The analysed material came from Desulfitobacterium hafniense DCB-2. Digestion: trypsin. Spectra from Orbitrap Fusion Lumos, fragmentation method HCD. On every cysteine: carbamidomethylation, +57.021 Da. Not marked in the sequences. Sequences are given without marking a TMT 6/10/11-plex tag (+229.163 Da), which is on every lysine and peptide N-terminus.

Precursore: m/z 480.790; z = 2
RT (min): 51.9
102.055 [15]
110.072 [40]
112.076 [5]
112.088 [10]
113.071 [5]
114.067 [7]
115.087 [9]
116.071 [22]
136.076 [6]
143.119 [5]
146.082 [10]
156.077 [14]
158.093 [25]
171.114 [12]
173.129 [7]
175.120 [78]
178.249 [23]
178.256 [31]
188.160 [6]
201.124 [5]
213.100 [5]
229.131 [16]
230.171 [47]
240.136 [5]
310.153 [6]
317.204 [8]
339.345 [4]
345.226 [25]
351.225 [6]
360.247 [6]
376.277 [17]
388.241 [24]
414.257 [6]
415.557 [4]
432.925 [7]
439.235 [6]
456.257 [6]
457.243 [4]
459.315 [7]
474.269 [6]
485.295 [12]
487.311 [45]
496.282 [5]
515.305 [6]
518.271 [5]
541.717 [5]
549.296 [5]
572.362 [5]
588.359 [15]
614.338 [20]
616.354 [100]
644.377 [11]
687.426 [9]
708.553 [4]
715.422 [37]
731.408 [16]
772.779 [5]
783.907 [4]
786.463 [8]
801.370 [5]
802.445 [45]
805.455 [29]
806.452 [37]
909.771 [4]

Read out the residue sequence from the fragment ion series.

Precursor m/z = 480.790, charge = 2+, neutral mass = 959.565 Da.

y ladder from the C-terminus, baseline water + proton = 19.018:
y1 175.120: +156.102 = R
y3 345.226: +170.106 = possibly A + V, or G + L/I (order not shown)
y4 474.269: +129.043 = a gap consistent with E
y6 644.377: +170.108 = possibly A + V, or G + L/I (order not shown)
Delta mass, final y ion to intact peptide (MH+): 316.20 = S with the terminal +229.16

b-ion ladder, read starting at the N-terminus, from a single proton (1.007):
b1 317.204: +316.197 = S with the terminal +229.16
b2 388.241: +71.037 = A
b3 487.311: +99.070 = V
b4 616.354: +129.043 = a gap consistent with E
b5 715.422: +99.068 = V
b6 786.463: +71.041 = A
Step from the final b ion to the whole peptide (MH+ - H2O): 156.10 = R

Combined: SAV[gap 129.043]VAR. These steps give only the mass of each gap.

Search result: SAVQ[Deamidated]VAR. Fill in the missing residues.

129.043 Da is Q[Deamidated], whose residues add up to 129.043.
Total: 959.560 Da calculated, 959.565 Da from the precursor.

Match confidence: 99%
Explained peaks:
175.120  y1
345.226  y3
474.269  y4
644.377  y6
317.204  b1
388.241  b2
487.311  b3
616.354  b4
715.422  b5
786.463  b6
158.093  y1-NH3
229.131  y2-NH3
456.257  y4-H2O
457.243  y4-NH3
360.247  a2
459.315  a3
588.359  a4
687.426  a5
143.119  internal-AV-CO
171.114  internal-AV
112.088  immonium R-NH3
230.171  tag ion